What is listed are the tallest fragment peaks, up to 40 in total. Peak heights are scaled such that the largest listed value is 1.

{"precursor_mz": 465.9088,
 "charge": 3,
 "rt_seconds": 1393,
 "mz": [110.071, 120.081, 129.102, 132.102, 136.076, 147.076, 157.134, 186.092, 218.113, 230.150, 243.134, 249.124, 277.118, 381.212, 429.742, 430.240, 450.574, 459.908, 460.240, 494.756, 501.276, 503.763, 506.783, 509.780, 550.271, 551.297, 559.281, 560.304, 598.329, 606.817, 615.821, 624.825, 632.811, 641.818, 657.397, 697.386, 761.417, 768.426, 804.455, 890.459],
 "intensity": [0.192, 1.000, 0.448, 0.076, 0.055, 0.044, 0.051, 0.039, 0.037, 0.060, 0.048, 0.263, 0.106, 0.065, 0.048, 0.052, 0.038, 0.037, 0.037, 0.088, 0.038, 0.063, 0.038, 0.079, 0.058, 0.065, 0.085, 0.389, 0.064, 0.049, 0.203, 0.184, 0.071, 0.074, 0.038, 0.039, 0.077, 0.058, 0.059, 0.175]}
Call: FETKESRKEEL (firm, 99%)
Elemental formula: C60H98N16O22; Calculated mass: 1394.7042 Da; Error: +0.3 ppm; Explained intensity: 65%; Cleavages seen: 6 of 10; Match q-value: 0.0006; Protein: Destrin (DSTN, P60981); Neutral mass: 1394.705 Da; Residues whose order the peaks leave open: S6-E10
Marked peaks: 132.102 -> y1, 761.417 -> y6, 381.212 -> y6++, 890.459 -> y7, 509.780 -> y8++, 560.304 -> y9++, 624.825 -> y10++, 277.118 -> b2, 632.811 -> b10++, 243.134 -> y2-H2O, 551.297 -> y9-H2O++, 615.821 -> y10-H2O++, 559.281 -> b9-H2O++, 249.124 -> a2, 459.908 -> prec-H2O+++, 230.150 -> int(TK), 501.276 -> int(KESR), 120.081 -> imm. F, 460.240 -> prec-H2O+++ isotope

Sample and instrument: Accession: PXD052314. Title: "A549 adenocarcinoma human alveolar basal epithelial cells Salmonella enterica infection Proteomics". Species in the dataset: Escherichia coli and Homo sapiens. Sample conditions: strain: A549; material: cells. Protease digestion: not performed. The spectra come from Orbitrap Exploris 480, and fragmentation was by HCD.